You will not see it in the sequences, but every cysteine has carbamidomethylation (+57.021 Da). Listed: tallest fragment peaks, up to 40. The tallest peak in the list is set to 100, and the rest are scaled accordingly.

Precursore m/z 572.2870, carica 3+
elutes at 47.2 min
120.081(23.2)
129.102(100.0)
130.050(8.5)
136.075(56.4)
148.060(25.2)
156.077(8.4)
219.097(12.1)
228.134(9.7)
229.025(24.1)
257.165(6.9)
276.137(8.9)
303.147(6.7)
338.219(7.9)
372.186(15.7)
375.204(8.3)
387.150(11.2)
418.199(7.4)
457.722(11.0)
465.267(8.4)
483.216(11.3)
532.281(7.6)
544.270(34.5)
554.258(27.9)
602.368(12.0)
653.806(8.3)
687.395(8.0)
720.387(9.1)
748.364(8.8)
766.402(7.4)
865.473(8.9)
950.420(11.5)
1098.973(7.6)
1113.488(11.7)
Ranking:
* KVQFVYDSSEKTHF: 90%
Modified residues: none | Molecular formula: C79H115N19O24 | Precursor mass error: +1.7 ppm | Backbone bonds with an ion: 6 of 13 | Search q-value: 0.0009 | Protein's organism: Homo sapiens | Measured neutral mass: 1713.839 Da | Order not fixed by the main ion series: K1-V5, S9-E10, K11-T12, H13-F14
Peak labels:
ion	m/z
imm. Y	136.075
imm. F	120.081
b5	602.368
y9	1113.488
y8	950.420
y6	748.364
int(VQF)	375.204
b3-18	338.219
y4	532.281
y7^2	418.199
y2	303.147

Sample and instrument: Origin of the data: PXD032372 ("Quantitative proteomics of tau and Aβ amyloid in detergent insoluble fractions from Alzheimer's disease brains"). The sample is from Homo sapiens. The sample: material: frontal cortex; clinical group: Alzheimer's disease. Proteolysis: Lys-N. Fragmentation: HCD; instrument: Orbitrap Eclipse.